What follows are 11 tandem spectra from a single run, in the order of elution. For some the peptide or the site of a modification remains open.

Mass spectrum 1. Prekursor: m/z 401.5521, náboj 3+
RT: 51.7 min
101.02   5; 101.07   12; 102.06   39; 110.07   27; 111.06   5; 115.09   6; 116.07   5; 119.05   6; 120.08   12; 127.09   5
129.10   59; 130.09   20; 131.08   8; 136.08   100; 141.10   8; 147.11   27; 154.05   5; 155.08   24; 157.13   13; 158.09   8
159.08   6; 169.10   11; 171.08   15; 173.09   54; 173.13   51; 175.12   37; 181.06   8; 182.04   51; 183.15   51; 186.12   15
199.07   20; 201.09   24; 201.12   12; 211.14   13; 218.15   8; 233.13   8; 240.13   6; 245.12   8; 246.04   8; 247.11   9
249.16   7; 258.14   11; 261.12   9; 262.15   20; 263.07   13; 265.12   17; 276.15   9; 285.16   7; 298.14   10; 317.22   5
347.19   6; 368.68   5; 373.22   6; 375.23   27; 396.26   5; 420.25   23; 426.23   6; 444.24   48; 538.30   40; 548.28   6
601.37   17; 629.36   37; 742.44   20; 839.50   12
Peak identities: 147.11 [y(1)+] | 276.15 [y(2)+] | 347.19 [y(3)+] | 444.24 [y(4)+] | 629.36 [y(6)+] | 742.44 [y(7)+] | 839.50 [y(8)+] | 420.25 [y(8)++] | 201.09 [b(2)+] | 129.10 [y(1)-H2O+] | 130.09 [y(1)-NH3+] | 258.14 [y(2)-H2O+] | 426.23 [y(4)-H2O+] | 173.09 [a(2)+] | 298.14 [internal-PAE] | 396.26 [internal-PIGK] | 102.06 [imm(E)] | 136.08 [imm(Y)]
Suggested sequence: AEYPIGKPAEK [99%]
Calculated mass: 1201.6343 Da; Termini: one end was not made by the enzyme; Residues the ladder does not order: A1-E2, G6-K7

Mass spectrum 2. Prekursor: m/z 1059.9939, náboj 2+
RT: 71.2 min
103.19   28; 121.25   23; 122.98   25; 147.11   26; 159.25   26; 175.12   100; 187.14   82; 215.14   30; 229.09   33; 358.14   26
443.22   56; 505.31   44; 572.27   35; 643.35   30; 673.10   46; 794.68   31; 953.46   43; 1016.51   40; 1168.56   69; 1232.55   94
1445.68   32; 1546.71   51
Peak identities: 175.12 [y(1)+] | 505.31 [y(4)+] | 1232.55 [y(10)+] | 1546.71 [y(13)+] | 215.14 [b(2)+] | 443.22 [b(4)+] | 572.27 [b(5)+] | 953.46 [y(8)-CH4SO+] | 1168.56 [y(10)-CH4SO+] | 187.14 [a(2)+] | 229.09 [internal-NN] | 358.14 [internal-NNE]
Suggested sequence: TLNNETNVSQSYM(+15.99)DTTKR picked at isotope +1 [90%]
Calculated mass: 2116.9695 Da; Residues the ladder does not order: T1-L2, T6-V8, S9-D14, T15-K17

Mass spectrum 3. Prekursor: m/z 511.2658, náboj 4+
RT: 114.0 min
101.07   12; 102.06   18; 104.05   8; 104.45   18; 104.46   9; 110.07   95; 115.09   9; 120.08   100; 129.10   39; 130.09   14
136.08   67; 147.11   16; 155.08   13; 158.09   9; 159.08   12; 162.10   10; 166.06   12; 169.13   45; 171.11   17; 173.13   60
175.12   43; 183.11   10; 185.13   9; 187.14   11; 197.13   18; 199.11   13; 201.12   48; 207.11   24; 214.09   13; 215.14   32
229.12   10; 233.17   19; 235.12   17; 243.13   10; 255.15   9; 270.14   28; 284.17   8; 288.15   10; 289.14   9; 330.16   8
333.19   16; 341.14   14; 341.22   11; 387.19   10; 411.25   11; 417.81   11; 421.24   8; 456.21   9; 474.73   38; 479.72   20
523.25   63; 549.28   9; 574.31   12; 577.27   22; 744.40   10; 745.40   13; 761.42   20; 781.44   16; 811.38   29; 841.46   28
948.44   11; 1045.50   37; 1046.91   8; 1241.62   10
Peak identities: 147.11 [y(1)+] | 341.22 [y(3)+] | 171.11 [y(3)++] | 811.38 [y(7)+] | 948.44 [y(8)+] | 474.73 [y(8)++] | 1045.50 [y(9)+] | 523.25 [y(9)++] | 1241.62 [y(11)+] | 201.12 [b(2)+] | 288.15 [b(3)+] | 129.10 [y(1)-H2O+] | 130.09 [y(1)-NH3+] | 183.11 [b(2)-H2O+] | 270.14 [b(3)-H2O+] | 173.13 [a(2)+] | 330.16 [internal-DIT] | 387.19 [internal-SIAD] | 110.07 [imm(H)]
Suggested sequence: ISSIADITPVPHN(-17.03)GC(+57.02)RPPK [40%]

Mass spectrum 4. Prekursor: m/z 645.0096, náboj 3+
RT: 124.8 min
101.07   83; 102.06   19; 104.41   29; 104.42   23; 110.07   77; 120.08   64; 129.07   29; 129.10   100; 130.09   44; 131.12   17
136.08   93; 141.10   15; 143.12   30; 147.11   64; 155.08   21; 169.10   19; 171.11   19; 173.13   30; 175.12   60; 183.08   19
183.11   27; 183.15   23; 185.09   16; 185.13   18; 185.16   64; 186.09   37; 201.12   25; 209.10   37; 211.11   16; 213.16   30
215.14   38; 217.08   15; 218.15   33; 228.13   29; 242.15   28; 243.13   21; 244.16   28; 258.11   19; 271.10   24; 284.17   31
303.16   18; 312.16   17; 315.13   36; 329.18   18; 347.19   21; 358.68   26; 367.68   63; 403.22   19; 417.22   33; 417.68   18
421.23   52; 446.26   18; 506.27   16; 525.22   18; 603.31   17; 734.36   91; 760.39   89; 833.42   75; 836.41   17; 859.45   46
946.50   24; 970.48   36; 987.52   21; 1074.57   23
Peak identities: 147.11 [y(1)+] | 218.15 [y(2)+] | 347.19 [y(3)+] | 446.26 [y(4)+] | 760.39 [y(7)+] | 859.45 [y(8)+] | 987.52 [y(9)+] | 284.17 [b(2)+] | 421.23 [b(3)+] | 303.16 [b(5)++] | 734.36 [b(6)+] | 367.68 [b(6)++] | 833.42 [b(7)+] | 417.22 [b(7)++] | 946.50 [b(8)+] | 1074.57 [b(9)+] | 129.10 [y(1)-H2O+] | 130.09 [y(1)-NH3+] | 201.12 [y(2)-NH3+] | 329.18 [y(3)-H2O+] | 970.48 [y(9)-NH3+] | 403.22 [b(3)-H2O+] | 358.68 [b(6)-H2O++] | 185.09 [internal-PS] | 185.16 [internal-VL-CO] | 186.09 [internal-GQ] | 213.16 [internal-VL] | 217.08 [internal-SE] | 228.13 [internal-QV] | 242.15 [internal-LQ] | 258.11 [internal-QE] | 315.13 [internal-GQE] | 101.07 [imm(Q)] | 102.06 [imm(E)] | 110.07 [imm(H)]
Suggested sequence: (+27.99)-VRHPSEVLQVGQEVEAK [90%]
Calculated mass: 1932.0065 Da; Residues the ladder does not order: V1-R2, P4-S5, G11-E13

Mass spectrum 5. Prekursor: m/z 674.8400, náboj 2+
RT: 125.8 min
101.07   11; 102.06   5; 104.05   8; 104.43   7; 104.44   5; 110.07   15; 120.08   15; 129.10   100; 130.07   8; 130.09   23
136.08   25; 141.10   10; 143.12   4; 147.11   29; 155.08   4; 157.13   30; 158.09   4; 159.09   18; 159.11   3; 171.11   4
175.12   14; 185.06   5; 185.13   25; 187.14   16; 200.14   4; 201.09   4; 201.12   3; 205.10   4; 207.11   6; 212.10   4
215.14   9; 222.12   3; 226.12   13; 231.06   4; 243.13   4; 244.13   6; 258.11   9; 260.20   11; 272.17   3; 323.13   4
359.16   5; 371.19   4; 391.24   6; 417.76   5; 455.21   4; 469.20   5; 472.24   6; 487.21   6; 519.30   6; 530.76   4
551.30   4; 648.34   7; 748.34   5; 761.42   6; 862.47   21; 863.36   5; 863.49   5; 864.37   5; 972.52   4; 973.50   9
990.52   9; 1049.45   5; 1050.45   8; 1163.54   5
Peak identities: 147.11 [y(1)+] | 260.20 [y(2)+] | 391.24 [y(3)+] | 519.30 [y(4)+] | 648.34 [y(5)+] | 761.42 [y(6)+] | 862.47 [y(7)+] | 990.52 [y(8)+] | 231.06 [b(2)+] | 359.16 [b(3)+] | 487.21 [b(4)+] | 129.10 [y(1)-H2O+] | 130.09 [y(1)-NH3+] | 972.52 [y(8)-H2O+] | 973.50 [y(8)-NH3+] | 551.30 [y(9)-NH3++] | 469.20 [b(4)-H2O+] | 371.19 [internal-IEQ] | 472.24 [internal-QTIE] | 101.07 [imm(Q)] | 102.06 [imm(E)] | 104.05 [imm(M)]
Suggested sequence: N(+0.98)DKQTIEQMLK [98%]
Calculated mass: 1347.6704 Da; Residues the ladder does not order: N1-D2

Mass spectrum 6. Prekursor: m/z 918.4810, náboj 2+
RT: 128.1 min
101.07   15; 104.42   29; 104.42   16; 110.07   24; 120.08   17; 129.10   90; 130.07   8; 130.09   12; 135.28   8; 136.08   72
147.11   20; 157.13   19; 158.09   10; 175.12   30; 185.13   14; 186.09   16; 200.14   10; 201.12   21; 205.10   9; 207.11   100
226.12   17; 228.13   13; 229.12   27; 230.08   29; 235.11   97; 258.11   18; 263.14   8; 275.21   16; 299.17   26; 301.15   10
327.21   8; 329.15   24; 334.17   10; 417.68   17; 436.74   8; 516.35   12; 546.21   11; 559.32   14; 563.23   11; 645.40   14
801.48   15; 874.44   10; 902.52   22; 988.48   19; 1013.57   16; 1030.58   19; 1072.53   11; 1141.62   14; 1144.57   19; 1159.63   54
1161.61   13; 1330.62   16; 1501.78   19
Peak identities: 147.11 [y(1)+] | 275.21 [y(2)+] | 516.35 [y(4)+] | 645.40 [y(5)+] | 801.48 [y(7)+] | 902.52 [y(8)+] | 1030.58 [y(9)+] | 1159.63 [y(10)+] | 1501.78 [y(13)+] | 235.11 [b(2)+] | 334.17 [b(3)+] | 129.10 [y(1)-H2O+] | 130.09 [y(1)-NH3+] | 1013.57 [y(9)-NH3+] | 1141.62 [y(10)-H2O+] | 546.21 [b(5)-NH3+] | 207.11 [a(2)+] | 200.14 [internal-NI-CO] | 201.12 [internal-VE-CO] | 228.13 [internal-NI] | 229.12 [internal-VE] | 230.08 [internal-DN] | 258.11 [internal-EQ] | 263.14 [internal-YV] | 329.15 [internal-VDN] | 101.07 [imm(Q)] | 136.08 [imm(Y)]
Suggested sequence: AYVDNIEQTGVEQLKK picked at isotope +1 [99%]
Calculated mass: 1833.9472 Da; Residues the ladder does not order: A1-Y2, D4-I6, G10-V11, Q13-L14

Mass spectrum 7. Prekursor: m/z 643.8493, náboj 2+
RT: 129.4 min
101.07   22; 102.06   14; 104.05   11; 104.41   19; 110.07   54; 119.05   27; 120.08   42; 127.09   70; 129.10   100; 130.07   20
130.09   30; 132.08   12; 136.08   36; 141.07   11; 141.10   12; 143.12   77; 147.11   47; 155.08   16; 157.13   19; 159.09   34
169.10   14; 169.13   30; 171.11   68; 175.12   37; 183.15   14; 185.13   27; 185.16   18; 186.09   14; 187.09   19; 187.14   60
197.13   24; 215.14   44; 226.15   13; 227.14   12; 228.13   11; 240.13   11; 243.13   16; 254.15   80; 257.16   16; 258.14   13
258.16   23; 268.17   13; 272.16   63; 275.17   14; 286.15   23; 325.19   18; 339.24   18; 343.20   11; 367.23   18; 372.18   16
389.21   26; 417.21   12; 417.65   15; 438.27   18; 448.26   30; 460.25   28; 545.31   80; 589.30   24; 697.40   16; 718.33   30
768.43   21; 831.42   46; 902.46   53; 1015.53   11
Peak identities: 147.11 [y(1)+] | 275.17 [y(2)+] | 389.21 [y(3)+] | 460.25 [y(4)+] | 589.30 [y(5)+] | 718.33 [y(6)+] | 831.42 [y(7)+] | 902.46 [y(8)+] | 1015.53 [y(9)+] | 171.11 [b(2)+] | 272.16 [b(3)+] | 129.10 [y(1)-H2O+] | 130.09 [y(1)-NH3+] | 257.16 [y(2)-H2O+] | 258.14 [y(2)-NH3+] | 372.18 [y(3)-NH3+] | 254.15 [b(3)-H2O+] | 367.23 [b(4)-H2O+] | 438.27 [b(5)-H2O+] | 143.12 [a(2)+] | 101.07 [imm(Q)] | 102.06 [imm(E)]
Suggested sequence: GLTLALEEANQK [99%]
Calculated mass: 1285.6878 Da; Termini: one end was not made by the enzyme; Residues the ladder does not order: G1-L2

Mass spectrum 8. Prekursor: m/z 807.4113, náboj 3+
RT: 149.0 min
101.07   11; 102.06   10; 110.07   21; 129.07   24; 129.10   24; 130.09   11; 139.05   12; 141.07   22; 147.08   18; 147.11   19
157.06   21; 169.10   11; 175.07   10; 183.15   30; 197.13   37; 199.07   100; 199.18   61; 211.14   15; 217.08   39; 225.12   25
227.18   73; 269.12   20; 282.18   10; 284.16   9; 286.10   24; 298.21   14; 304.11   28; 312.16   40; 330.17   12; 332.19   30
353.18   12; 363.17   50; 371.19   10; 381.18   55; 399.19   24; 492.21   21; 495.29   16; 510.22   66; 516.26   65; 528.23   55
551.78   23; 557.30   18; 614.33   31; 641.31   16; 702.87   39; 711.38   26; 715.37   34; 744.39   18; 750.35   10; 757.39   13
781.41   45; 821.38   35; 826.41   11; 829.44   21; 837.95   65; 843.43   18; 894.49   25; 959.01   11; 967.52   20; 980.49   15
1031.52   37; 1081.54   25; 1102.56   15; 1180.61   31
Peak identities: 744.39 [y(6)+] | 1031.52 [y(9)+] | 516.26 [y(9)++] | 614.33 [b(6)+] | 711.38 [b(7)+] | 102.06 [imm(E)] | 110.07 [imm(H)]
Suggested sequence: KLDEGAPYDKIASVGMFEHVGR picked at isotope +1 [30%]

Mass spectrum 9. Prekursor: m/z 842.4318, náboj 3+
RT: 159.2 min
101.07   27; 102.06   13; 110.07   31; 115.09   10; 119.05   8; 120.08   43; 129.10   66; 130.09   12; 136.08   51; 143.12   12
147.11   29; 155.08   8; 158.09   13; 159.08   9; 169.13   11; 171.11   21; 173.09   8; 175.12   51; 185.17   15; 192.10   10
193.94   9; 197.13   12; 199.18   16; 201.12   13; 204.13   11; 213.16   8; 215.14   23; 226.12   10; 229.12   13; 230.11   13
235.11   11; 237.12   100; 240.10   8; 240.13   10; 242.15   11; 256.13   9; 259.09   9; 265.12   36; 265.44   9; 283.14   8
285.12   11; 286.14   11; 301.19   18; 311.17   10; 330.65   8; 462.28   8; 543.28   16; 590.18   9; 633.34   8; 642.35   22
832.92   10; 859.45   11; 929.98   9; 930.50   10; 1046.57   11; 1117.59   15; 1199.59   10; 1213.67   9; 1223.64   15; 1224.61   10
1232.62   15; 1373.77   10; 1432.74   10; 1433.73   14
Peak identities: 175.12 [y(1)+] | 1046.57 [y(10)+] | 1117.59 [y(11)+] | 1232.62 [y(12)+] | 1432.74 [y(14)+] | 929.98 [y(19)++] | 265.12 [b(2)+] | 158.09 [y(1)-NH3+] | 237.12 [a(2)+] | 242.15 [internal-VAA] | 136.08 [imm(Y)]
Suggested sequence: TYAGSSVAAANVSIDAGKDLNLSGSR picked at isotope +1 [85%]
Calculated mass: 2523.2565 Da; Residues the ladder does not order: T1-Y2, A3-V7, A8-V12, S13-I14, G17-S25

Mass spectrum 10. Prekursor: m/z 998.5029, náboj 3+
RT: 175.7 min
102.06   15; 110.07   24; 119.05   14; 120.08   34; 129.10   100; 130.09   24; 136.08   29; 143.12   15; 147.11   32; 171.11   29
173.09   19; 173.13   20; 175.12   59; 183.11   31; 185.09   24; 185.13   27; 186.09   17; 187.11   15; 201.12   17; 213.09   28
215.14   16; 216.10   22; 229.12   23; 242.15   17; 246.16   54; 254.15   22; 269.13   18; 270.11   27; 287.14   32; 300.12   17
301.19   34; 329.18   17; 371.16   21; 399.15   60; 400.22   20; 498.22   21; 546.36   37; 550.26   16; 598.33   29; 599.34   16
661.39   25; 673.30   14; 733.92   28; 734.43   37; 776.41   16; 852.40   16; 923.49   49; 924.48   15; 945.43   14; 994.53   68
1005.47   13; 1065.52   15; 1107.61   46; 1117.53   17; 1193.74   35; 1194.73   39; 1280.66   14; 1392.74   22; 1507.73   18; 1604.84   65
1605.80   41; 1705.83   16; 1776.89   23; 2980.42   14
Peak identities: 147.11 [y(1)+] | 546.36 [y(5)+] | 661.39 [y(6)+] | 776.41 [y(7)+] | 923.49 [y(8)+] | 994.53 [y(9)+] | 1107.61 [y(10)+] | 1392.74 [y(13)+] | 1604.84 [y(15)+] | 1776.89 [y(17)+] | 201.12 [b(2)+] | 329.18 [b(4)+] | 400.22 [b(5)+] | 945.43 [b(11)+] | 1117.53 [b(13)+] | 129.10 [y(1)-H2O+] | 130.09 [y(1)-NH3+] | 183.11 [b(2)-H2O+] | 254.15 [b(3)-H2O+] | 173.13 [a(2)+] | 301.19 [a(4)+] | 186.09 [internal-GAG] | 216.10 [internal-SAG] | 242.15 [internal-AVA] | 269.13 [internal-GQT-H2O] | 270.11 [internal-PDG] | 287.14 [internal-GQT] | 371.16 [internal-TPDG] | 399.15 [internal-PDGE] | 498.22 [internal-PDGEV] | 102.06 [imm(E)] | 120.08 [imm(F)]
Suggested sequence: LSAGAGSDGQTTAVATPDGEVIAFDDTGKIK picked at isotope +1 [99%]
Calculated mass: 2991.4673 Da; Residues the ladder does not order: L1-S2, A3-G4, G6-T11, T12-A13, A15-T16, P17-D18, G19-V21, T27-I30

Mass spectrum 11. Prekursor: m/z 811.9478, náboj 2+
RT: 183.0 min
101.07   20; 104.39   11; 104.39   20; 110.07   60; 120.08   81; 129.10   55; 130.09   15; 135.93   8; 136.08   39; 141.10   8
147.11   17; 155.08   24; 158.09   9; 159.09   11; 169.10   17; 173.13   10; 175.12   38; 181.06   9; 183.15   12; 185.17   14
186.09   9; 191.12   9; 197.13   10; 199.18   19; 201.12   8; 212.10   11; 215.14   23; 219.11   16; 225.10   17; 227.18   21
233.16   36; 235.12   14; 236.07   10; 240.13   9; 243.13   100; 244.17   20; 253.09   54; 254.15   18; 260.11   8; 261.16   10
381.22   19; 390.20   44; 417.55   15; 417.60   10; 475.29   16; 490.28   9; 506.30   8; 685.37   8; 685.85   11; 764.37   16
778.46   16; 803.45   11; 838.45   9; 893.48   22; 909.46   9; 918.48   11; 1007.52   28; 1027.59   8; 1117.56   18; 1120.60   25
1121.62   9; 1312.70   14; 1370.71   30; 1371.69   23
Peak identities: 147.11 [y(1)+] | 244.17 [y(2)+] | 381.22 [y(3)+] | 778.46 [y(7)+] | 893.48 [y(8)+] | 1007.52 [y(9)+] | 243.13 [b(2)+] | 390.20 [b(3)+] | 129.10 [y(1)-H2O+] | 130.09 [y(1)-NH3+] | 215.14 [a(2)+] | 110.07 [imm(H)] | 120.08 [imm(F)]
Suggested sequence: LEFIINN(+0.98)NIGIHPK [98%]
Calculated mass: 1621.8828 Da; Residues the ladder does not order: L1-E2, N8-I11

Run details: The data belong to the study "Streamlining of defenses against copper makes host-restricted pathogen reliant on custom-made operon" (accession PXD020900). Species: Bordetella bronchiseptica. Sample details: material: cells; medium: Stainer-Scholte medium. Proteins were proteolysed with trypsin. Run on Q Exactive.